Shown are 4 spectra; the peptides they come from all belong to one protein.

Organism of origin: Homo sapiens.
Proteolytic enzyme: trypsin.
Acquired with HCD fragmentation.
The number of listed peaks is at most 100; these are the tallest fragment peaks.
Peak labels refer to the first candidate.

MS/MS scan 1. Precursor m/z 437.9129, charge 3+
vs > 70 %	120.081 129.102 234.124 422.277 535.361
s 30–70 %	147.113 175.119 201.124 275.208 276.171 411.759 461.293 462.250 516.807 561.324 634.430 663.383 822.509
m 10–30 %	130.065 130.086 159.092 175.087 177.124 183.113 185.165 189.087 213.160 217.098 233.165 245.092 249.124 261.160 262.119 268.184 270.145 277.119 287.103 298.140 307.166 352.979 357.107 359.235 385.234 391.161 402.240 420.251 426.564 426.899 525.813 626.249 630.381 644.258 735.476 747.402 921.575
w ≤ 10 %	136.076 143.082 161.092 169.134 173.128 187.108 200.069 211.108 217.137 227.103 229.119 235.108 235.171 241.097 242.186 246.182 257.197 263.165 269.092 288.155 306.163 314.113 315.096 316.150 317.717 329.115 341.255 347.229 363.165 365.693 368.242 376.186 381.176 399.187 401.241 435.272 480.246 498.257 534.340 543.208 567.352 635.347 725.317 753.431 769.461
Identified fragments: 535.361: y4, 129.102: y1-H2O, 234.124: a2, 422.277: y3, 120.081: immonium F, 822.509: y7, 201.124: int. TV, 411.759: y7^2, 461.293: y8^2, 516.807: y9-H2O^2, 634.430: y5, 276.171: int. FK, 147.113: y1, 275.208: y2, 735.476: y6, 185.165: int. VI-CO, 183.113: int. TV-H2O, 262.119: b2, 245.092: b2-NH3, 130.086: y1-NH3, 249.124: int. FE-CO, 277.119: int. FE, 270.145: int. VST-H2O, 391.161: b3, 525.813: y9^2, 921.575: y8, 268.184: y4^2, 233.165: int. IF-CO, 298.140: int. EVS-H2O, 213.160: int. VI, 261.160: int. IF, 359.235: y6-H2O^2, 189.087: int. ST, 288.155: int. VST, 211.108: int. EV-H2O, 401.241: int. STVI, 363.165: a3, 173.128: int. TV-CO, 187.108: int. VS, 229.119: int. EV, 257.197: y2-H2O, 368.242: y6^2, 316.150: int. EVS, 317.717: y5^2, 376.186: int. FEV, 161.092: int. ST-CO
Best candidate: NFEVSTVIFKK
Match confidence: 0.99

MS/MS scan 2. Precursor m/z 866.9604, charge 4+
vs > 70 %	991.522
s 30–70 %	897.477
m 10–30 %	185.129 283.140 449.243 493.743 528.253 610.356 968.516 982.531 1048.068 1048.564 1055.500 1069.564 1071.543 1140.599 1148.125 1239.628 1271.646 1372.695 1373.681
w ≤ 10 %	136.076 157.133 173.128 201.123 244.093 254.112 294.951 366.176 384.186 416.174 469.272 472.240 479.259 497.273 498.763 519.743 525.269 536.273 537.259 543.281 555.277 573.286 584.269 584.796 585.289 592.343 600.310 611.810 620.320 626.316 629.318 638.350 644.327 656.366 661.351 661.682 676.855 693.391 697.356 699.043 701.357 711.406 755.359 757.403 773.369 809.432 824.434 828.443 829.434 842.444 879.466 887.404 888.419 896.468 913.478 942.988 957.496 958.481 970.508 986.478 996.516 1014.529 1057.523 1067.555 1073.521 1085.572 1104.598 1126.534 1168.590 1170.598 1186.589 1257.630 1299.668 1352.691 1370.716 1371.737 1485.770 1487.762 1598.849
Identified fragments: 991.522: y20^2, 897.477: y9, 1048.564: y21^2 13C, 1069.564: y11, 1048.068: y21^2, 1372.695: y14, 1140.599: y12, 968.516: y10, 283.140: int. PGQ, 1239.628: b13-H2O, 1071.543: b11, 1148.125: y23^2, 610.356: int. PGQTLL, 982.531: y20-H2O^2, 449.243: y9^2, 1271.646: y13, 185.129: b2, 497.273: int. PGQTL, 701.357: y7, 1485.770: y15, 656.366: b7, 1170.598: b12, 957.496: b10, 157.133: a2, 661.682: y20^3 13C, 472.240: int. PSSSI, 201.123: int. SI, 1370.716: b14, 1104.598: y22^2, 828.443: b9, 600.310: y6, 543.281: b6, 573.286: int. PSSSIT, 384.186: int. PGQT, 1257.630: b13, 1352.691: b14-H2O, 525.269: b6-H2O, 638.350: b7-H2O, 416.174: int. TAEN, 661.351: y20^3, 757.403: b8, 879.466: y9-H2O, 942.988: y19^2, 699.043: y21^3, 173.128: int. SI-CO, 1598.849: y16, 244.093: int. EN
Best candidate: IAPSSSITAENVSILPGQTLLTMATAPVTGTTGHK
Match confidence: 0.99

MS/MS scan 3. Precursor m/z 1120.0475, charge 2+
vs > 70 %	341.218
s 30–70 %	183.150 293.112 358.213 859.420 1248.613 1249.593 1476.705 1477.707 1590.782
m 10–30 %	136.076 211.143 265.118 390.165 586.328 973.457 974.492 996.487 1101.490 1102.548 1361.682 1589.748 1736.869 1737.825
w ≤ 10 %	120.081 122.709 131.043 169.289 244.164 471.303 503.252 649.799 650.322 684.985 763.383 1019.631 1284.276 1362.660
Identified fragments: 341.218: y3, 183.150: int. PI-CO, 1248.613: y10, 358.213: int. PIF, 1477.707: b12, 1476.705: y12, 1249.593: b10-NH3, 859.420: y7, 293.112: b2, 211.143: int. PI, 1361.682: y11, 973.457: y8, 586.328: int. PIFLD, 1736.869: y14, 265.118: a2, 390.165: b3, 136.076: immonium Y, 1362.660: b11-H2O, 650.322: b5, 503.252: b4, 244.164: y2, 120.081: immonium F
Best candidate: YEPIFLDIFQNPYEEPPK
Match confidence: 0.99

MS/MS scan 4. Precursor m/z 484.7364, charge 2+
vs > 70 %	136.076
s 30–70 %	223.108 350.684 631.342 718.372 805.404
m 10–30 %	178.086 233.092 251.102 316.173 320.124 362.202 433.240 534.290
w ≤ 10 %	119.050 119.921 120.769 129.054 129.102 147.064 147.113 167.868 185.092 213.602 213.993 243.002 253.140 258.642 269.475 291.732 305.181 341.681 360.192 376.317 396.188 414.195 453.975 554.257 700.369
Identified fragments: 136.076: immonium Y, 350.684: y8-H2O^2, 631.342: y7, 718.372: y8, 805.404: y9, 223.108: a2, 233.092: b2-H2O, 251.102: b2, 534.290: y6, 433.240: y5, 320.124: b3-H2O, 316.173: y7^2, 362.202: y4, 185.092: int. SP, 129.102: y1-H2O, 147.113: y1, 305.181: y3, 258.642: y6-H2O^2, 414.195: int. PTAGS
Best candidate: YSSPTAGSAK
Match confidence: 0.99

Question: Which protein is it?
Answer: Retinoblastoma-like protein 1 (RBL1, P28749).

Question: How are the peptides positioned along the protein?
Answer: NFEVSTVIFKK (128-138), YEPIFLDIFQNPYEEPPK (139-156), YSSPTAGSAK (648-657), IAPSSSITAENVSILPGQTLLTMATAPVTGTTGHK (683-717).

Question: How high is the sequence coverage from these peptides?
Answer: Coverage = 74/1068 residues = 7%.